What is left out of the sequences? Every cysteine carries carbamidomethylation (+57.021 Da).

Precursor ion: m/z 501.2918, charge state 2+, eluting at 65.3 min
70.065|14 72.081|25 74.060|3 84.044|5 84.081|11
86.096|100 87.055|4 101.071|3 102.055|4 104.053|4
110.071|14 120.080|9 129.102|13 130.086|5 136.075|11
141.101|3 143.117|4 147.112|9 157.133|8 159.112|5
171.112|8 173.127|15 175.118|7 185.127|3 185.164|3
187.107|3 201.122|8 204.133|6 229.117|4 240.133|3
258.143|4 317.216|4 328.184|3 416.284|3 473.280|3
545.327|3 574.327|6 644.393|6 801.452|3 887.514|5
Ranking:
1) SLNLTALNR (0.99)
Monoisotopic mass: 1000.5665 Da
Intensity explained: 42%
Backbone bonds with an ion: 4 of 8
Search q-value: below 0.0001
From protein: Acylamino-acid-releasing enzyme (zgc:136971, A0A671YXC0)
Taxon: Sparus aurata
Order not fixed by the main ion series: S1-L2, N3-L4, A6-N8
Matched peaks:
immonium T	74.060
immonium L/I	86.096
immonium N	87.055
a2+	173.127
y1+	175.118
b2+	201.122
y4+	473.280
y5+	574.327
y7+	801.452
Probably mixed in: IGSVVEVIGK, charge 2, m/z 500.81; its peaks: y1+ 147.112, b2+ 171.112, y2+ 204.133, b3+ 258.143, y3+ 317.216, y4+ 416.284, y5+ 545.327, y6+ 644.393, y9+ 887.514

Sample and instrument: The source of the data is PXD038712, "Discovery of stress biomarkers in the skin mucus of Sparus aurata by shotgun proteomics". The biological material was derived from Sparus aurata. The sample: material: skin mucus; treatment: hypoxia. The protein sample was treated with trypsin for digestion. The mass spectrometer was Q Exactive.